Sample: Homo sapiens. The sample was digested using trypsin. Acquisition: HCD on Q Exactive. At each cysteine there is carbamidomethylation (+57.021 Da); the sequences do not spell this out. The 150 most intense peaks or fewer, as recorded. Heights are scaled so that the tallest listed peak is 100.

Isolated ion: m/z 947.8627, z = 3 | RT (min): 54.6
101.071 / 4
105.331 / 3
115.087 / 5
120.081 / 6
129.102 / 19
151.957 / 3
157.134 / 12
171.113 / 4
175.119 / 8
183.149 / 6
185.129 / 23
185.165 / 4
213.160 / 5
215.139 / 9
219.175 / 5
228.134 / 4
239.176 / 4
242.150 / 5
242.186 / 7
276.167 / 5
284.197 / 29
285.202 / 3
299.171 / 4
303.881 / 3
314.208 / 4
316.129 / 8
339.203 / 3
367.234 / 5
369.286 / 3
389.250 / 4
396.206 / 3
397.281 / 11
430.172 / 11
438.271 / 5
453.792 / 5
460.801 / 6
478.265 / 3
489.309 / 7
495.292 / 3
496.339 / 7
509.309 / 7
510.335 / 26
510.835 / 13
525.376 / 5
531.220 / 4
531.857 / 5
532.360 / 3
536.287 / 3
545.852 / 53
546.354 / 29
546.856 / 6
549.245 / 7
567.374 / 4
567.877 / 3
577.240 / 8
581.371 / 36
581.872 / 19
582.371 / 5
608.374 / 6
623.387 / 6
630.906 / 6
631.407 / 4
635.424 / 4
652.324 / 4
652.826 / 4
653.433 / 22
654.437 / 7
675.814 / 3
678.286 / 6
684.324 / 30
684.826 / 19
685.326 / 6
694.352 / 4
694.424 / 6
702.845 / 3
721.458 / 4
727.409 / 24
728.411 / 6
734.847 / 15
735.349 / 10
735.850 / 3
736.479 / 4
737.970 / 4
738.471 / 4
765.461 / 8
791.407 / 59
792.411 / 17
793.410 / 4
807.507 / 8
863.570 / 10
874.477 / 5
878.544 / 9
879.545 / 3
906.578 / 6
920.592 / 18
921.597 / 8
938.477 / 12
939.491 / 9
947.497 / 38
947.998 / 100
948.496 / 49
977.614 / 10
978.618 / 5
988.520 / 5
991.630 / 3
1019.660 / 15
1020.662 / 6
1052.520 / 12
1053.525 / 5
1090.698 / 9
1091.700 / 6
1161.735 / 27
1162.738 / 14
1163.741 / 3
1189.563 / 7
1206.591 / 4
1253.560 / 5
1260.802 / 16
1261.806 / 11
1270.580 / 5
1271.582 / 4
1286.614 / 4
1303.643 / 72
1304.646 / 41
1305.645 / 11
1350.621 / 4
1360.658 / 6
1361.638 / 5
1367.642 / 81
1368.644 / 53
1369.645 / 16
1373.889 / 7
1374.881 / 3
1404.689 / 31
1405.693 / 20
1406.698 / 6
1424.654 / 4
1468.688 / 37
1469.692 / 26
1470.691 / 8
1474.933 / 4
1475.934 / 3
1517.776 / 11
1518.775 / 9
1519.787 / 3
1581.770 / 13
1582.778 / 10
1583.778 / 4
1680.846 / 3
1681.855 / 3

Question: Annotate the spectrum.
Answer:
- y1 +R, 175.119
- y2 +T, 276.167
- y3 +I, 389.250
- y4 +M[+15.9949], 536.287
- y6 +SA, 694.352
- y7 +P, 791.407
- y7++, 396.206
- y8 +F, 938.477
- y9 +N, 1052.520
- y10 +W[+31.9898], 1270.580
- y11 +P, 1367.642
- y11++, 684.324
- y12 +T, 1468.688
- y12++, 734.847
- y13 +I, 1581.770
- y14 +V, 1680.846
- b2 +AL, 185.129
- b3 +V, 284.197
- b4 +L, 397.281
- b5 +K, 525.376
- b6 +Q, 653.433
- b8 +PI, 863.570
- b9 +G, 920.592
- b9++, 460.801
- b10 +V, 1019.660
- b10++, 510.335
- b11 +A, 1090.698
- b11++, 545.852
- b12 +A, 1161.735
- b12++, 581.371
- b13 +V, 1260.802
- b13++, 630.906
- b14 +I, 1373.889
- b15 +T, 1474.933
- b15++, 737.970
- y7-CH4SO, 727.409
- y8-CH4SO, 874.477
- y9-CH4SO, 988.520
- y10-CH4SO, 1206.591
- y10-NH3, 1253.560
- y11-CH4SO, 1303.643
- y11-NH3, 1350.621
- y11-CH4SO++, 652.324
- y11-NH3++, 675.814
- y12-CH4SO, 1404.689
- y12-CH4SO++, 702.845
- y13-CH4SO, 1517.776
- b6-H2O, 635.424
- b7-NH3++, 367.234
- a2, 157.134
- a4, 369.286
- IG internal, 171.113
- LV-CO internal, 185.165
- LV internal, 213.160
- IT internal, 215.139
- GVA internal, 228.134
- VAA internal, 242.150
- LK internal, 242.186
- GVAA internal, 299.171
- VIT internal, 314.208
- PW[+31.9898] internal, 316.129
- QPI internal, 339.203
- PW[+31.9898]N internal, 430.172
- PIGVA internal, 438.271
- PIGVAA internal, 509.309
- TPW[+31.9898]N internal, 531.220
- PW[+31.9898]NF internal, 577.240
- Q immonium, 101.071
- F immonium, 120.081
- b3 13C, 285.202
- b10++ 13C, 510.835
- b11++ 13C, 546.354
- b11++ 13C2, 546.856
- b12++ 13C, 581.872
- b12++ 13C2, 582.371
- b13++ 13C, 631.407
- y11-CH4SO++ 13C, 652.826
- b6 13C, 654.437
- y11++ 13C, 684.826
- y11++ 13C2, 685.326
- y7-CH4SO 13C, 728.411
- y12++ 13C, 735.349
- y12++ 13C2, 735.850
- b15++ 13C, 738.471
- y7 13C, 792.411
- y7 13C2, 793.410
- b9 13C, 921.597
- b10 13C, 1020.662
- y9 13C, 1053.525
- b11 13C, 1091.700
- b12 13C, 1162.738
- b12 13C2, 1163.741
- b13 13C, 1261.806
- y10 13C, 1271.582
- y11-CH4SO 13C, 1304.646
- y11-CH4SO 13C2, 1305.645
- y11 13C, 1368.644
- y11 13C2, 1369.645
- b14 13C, 1374.881
- y12-CH4SO 13C, 1405.693
- y12-CH4SO 13C2, 1406.698
- y12 13C, 1469.692
- y12 13C2, 1470.691
- b15 13C, 1475.934
- y13-CH4SO 13C, 1518.775
- y13-CH4SO 13C2, 1519.787
- y13 13C, 1582.778
- y13 13C2, 1583.778
- y14 13C, 1681.855

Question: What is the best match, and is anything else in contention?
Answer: {"ALVLKQPIGVAAVITPW[+31.9898]NFPSAM[+15.9949]ITR": "90%"}

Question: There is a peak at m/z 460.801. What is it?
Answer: At m/z 460.801 the ion is b9++, which denotes the first 9 residues (ALVLKQPIG), charge 2+.

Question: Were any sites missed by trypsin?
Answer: Total missed: 1 (after K5).

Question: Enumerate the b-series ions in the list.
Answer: b2, b3, b4, b5, b6, b8, b9, b10, b11, b12, b13, b14 and b15.